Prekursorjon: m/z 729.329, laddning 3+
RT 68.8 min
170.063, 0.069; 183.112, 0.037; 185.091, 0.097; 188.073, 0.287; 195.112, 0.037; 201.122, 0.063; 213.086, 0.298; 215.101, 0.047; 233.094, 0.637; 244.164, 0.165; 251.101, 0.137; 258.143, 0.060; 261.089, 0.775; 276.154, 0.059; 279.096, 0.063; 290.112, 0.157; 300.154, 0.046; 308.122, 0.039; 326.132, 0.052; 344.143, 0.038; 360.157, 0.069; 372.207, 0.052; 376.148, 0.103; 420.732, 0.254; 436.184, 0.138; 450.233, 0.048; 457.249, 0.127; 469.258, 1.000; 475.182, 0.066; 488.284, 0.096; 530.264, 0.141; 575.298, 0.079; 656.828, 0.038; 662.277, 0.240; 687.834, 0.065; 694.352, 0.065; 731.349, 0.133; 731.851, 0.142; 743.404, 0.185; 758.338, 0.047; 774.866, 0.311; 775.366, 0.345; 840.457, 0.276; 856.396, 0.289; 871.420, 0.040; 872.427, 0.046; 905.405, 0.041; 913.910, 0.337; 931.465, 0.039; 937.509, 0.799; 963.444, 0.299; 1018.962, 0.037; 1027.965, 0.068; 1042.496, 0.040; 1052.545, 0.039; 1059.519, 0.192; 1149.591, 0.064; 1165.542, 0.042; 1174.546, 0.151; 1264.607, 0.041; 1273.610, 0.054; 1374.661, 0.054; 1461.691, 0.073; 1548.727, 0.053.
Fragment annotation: 183.112 int. TV-18; 201.122 int. TV; 215.101 int. VD; 233.094 a2; 251.101 int. YS; 258.143 y2-18; 261.089 b2; 276.154 y2; 279.096 int. DY; 326.132 int. EVD-18; 344.143 int. EVD; 360.157 b3; 436.184 y3; 475.182 b4; 530.264 y8^2; 662.277 y5; 687.834 y11^2; 731.349 y12^2; 731.851 y12^2 M+1; 758.338 y6-17; 774.866 y13^2; 775.366 y6; 856.396 y14^2; 905.405 y15-17^2; 913.910 y15^2; 931.465 y7; 963.444 y16^2; 1018.962 y17-18^2; 1027.965 y17^2; 1042.496 y8-17; 1059.519 y8; 1174.546 y9; 1273.610 y10; 1374.661 y11; 1461.691 y12; 1548.727 y13
Possible peptides:
- MEVDYSSTVDQRLPEC[+57.0215]EK [confident]
Modified residues: carbamidomethylation on C16; Molecular formula: C90H144N24O35S2; Bonds covered: 15 of 17; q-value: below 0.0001; From protein: Proteasome 26S subunit, non-ATPase 12 (PSMD12, A0A671ULZ7); Location: 37-54; Stretches of unproven order: P14-E15, E17-K18

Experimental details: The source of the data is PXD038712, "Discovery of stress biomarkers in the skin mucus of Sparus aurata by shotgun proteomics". The sample comes from Sparus aurata. Conditions of this sample: material: skin mucus; treatment: hypoxia. The peptides result from digestion with trypsin. The mass spectrometer was Q Exactive.